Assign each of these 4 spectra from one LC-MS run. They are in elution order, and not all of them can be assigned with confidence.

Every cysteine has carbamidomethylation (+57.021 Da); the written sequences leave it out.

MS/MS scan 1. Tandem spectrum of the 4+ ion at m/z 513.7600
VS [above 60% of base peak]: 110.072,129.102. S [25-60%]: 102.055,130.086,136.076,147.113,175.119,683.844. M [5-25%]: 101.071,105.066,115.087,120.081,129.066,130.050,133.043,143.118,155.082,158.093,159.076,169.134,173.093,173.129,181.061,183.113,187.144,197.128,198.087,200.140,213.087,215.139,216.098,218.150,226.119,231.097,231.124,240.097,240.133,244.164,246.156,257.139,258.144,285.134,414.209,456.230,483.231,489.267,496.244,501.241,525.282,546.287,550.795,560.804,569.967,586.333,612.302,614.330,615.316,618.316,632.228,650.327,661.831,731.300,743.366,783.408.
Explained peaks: y1 175.12, y2 246.16, y9(2+) 550.80, y10(2+) 615.32, y11(2+) 683.84, y11(3+) 456.23, y13(2+) 783.41, y14(3+) 546.29, y15(3+) 569.97, b2 216.10, y1-17 158.09, b2-18 198.09, imm Q 101.07, imm E 102.06, imm H 110.07
Sequences that fit: {"SQEAAAKHEAQRLEQEAR": "firm, 99%"}
Mods: none; Bonds covered: 9 of 17; Species: Homo sapiens; Neutral mass: 2051.011 Da

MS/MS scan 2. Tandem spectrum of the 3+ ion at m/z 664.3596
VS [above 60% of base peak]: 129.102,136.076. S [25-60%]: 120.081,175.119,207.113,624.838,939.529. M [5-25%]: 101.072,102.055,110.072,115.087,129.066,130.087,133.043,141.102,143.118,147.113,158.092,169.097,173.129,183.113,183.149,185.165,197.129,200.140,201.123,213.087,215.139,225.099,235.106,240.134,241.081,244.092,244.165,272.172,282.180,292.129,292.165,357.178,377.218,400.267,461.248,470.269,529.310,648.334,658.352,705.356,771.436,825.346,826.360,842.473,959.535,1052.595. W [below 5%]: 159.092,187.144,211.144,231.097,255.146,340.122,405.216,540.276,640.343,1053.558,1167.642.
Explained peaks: y1 175.12, y2 272.17, y3 400.27, y4 529.31, y5 658.35, y6 771.44, y7 842.47, y8 939.53, y8(2+) 470.27, y10 1167.64, b2 235.11, b3 292.13, b4 405.22, y1-17 158.09, y2-17 255.15, y5-18 640.34, y6-18(2+) 377.22, a2 207.11, PA-28 internal 141.10, PA internal 169.10, LP-28 internal 183.15, LP internal 211.14, QD internal 244.09, LPA internal 282.18, YK internal 292.17, QDL internal 357.18, imm Q 101.07, imm E 102.06, imm Y 136.08
Sequences that fit: {"AYGIYKQDLPALEEKPR": "firm, 99%"}
Mods: none; Bonds covered: 12 of 16; Species: Homo sapiens; Neutral mass: 1990.057 Da

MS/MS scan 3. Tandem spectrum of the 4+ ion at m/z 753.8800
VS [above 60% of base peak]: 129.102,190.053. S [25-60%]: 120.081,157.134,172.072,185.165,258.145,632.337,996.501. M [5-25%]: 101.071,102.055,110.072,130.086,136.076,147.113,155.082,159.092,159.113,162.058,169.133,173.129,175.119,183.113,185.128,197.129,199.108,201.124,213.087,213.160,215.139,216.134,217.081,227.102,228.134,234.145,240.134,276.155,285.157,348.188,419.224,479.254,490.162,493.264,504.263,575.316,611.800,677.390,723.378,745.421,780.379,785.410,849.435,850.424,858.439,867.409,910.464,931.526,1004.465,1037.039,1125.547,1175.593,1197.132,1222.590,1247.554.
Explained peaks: y1 147.11, y2 276.16, y4 504.26, y6 780.38, y7 867.41, y8 1004.47, y10 1247.55, y14(2+) 858.44, b1 190.05, y1-18 129.10, y1-17 130.09, y2-18 258.15, y14-18(2+) 849.44, b18-17(2+) 996.50, a1 162.06, imm Q 101.07, imm E 102.06, imm H 110.07, imm F 120.08
Sequences that fit: {"(+42.01)-M(+15.99)ESSKPGPVQVVLVQKDQHSFELDEK": "good, 90%"}
Mods: acetylation on the N-terminus and oxidation on M1; Bonds covered: 9 of 25; Species: Homo sapiens; Neutral mass: 3011.491 Da

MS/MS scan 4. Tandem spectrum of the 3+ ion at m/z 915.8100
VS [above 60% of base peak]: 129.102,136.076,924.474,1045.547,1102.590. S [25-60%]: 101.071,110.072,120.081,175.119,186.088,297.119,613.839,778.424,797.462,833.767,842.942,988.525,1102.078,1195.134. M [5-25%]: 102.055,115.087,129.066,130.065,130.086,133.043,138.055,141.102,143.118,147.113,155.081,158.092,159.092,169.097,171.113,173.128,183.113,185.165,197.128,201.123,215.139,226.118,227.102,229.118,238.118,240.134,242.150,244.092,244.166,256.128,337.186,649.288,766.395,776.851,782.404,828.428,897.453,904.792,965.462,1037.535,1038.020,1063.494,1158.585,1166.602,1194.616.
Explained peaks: y1 175.12, y7 797.46, y10(2+) 613.84, y13(2+) 778.42, y14(2+) 842.94, y15(2+) 924.47, y16(2+) 988.53, y17(2+) 1045.55, y18(2+) 1102.08, y20(2+) 1194.62, b2 229.12, y1-17 158.09, b16-18(2+) 965.46, a2 201.12, imm Q 101.07, imm E 102.06, imm C(cam) 133.04, imm Y 136.08
Sequences that fit: {"LDQGQLNKYESLELCRPVLQQGR at M+1": "fair, 80%", "LDQGQ(+0.98)LNKYESLELCRPVLQQGR": "speculative, 10%"}
Species: Homo sapiens; Neutral mass: 2744.408 Da (M+1 peak)

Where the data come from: Sample source (organism): Homo sapiens. The sample: material: primary fibroblasts; treatment: untreated control; extract: cytoplasmic fraction; method: LC-MS/MS data-dependent, Q Exactive, label-free. The technique used to fragment the peptides was HCD.